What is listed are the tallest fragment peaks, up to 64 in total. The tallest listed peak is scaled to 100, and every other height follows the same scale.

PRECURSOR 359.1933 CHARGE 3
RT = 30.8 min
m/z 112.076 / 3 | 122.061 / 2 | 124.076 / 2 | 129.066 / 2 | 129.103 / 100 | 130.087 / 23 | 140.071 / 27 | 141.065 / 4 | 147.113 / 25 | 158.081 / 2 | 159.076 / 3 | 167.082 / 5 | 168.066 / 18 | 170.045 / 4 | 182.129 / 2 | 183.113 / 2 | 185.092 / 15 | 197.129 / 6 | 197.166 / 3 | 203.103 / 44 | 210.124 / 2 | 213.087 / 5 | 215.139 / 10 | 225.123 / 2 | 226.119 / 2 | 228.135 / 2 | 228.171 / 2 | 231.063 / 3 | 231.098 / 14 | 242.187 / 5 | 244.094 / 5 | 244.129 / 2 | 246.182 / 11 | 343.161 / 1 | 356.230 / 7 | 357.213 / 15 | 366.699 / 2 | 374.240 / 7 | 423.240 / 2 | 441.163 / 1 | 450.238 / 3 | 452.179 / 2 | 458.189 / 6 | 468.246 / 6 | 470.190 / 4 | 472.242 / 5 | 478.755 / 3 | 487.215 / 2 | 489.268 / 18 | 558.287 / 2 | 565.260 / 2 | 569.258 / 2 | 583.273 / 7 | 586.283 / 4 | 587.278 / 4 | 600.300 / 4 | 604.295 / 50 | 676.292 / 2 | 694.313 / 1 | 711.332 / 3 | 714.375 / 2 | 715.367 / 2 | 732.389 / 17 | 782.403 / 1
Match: TELKDDQVK - very high, 99%
PTMs: none | Formula: C45H78N12O18 | Error: +2.2 ppm | Bonds covered: 7 of 8 | Protein: Hexokinase-1 (HK1, P19367) | Location: 12-20 | Protein's organism: Homo sapiens | Neutral mass: 1074.558 Da | Order taken from the database: T1-E2
Labelled peaks:
  129.10 y1-H2O
  130.09 y1-NH3
  147.11 y1
  203.10 a2
  213.09 b2-H2O
  228.14 internal QV
  228.17 y2-H2O
  231.06 internal DD
  231.10 b2
  242.19 internal LK
  244.09 internal DQ
  244.13 internal KD
  246.18 y2
  343.16 internal DQV
  356.23 y3-H2O
  357.21 y3-NH3
  366.70 y6(2+)
  374.24 y3
  423.24 y7(2+)
  458.19 internal DDQV
  472.24 y4-NH3
  478.76 y8-H2O(2+)
  487.22 internal KDDQ
  489.27 y4
  586.28 y5-H2O
  604.30 y5
  714.38 y6-H2O
  715.37 y6-NH3
  732.39 y6

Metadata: Sample from Homo sapiens. Fragmentation method: HCD.